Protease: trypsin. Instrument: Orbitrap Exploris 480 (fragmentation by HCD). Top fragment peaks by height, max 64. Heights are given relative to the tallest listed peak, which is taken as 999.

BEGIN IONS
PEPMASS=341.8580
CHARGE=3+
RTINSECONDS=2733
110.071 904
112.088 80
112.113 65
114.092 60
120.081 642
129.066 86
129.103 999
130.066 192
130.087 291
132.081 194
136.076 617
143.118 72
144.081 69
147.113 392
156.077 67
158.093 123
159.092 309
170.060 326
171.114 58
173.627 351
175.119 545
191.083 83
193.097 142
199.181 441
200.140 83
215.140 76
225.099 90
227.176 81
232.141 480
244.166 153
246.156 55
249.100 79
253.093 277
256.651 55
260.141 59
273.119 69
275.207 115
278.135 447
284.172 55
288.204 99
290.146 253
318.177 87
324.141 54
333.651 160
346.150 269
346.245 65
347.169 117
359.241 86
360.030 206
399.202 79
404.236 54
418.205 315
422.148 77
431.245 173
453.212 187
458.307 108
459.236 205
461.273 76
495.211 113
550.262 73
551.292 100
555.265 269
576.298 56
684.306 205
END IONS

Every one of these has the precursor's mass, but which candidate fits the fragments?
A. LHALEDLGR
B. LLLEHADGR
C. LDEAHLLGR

B

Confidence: 0.99
Labelled peaks:
175.119  y1
232.141  y2
347.169  y3
418.205  y4
555.265  y5
278.135  y5²⁺
684.306  y6
399.202  y7²⁺
227.176  b2
158.093  y1-NH3
333.651  y6-H2O²⁺
199.181  a2
110.071  imm H
112.088  imm R-NH3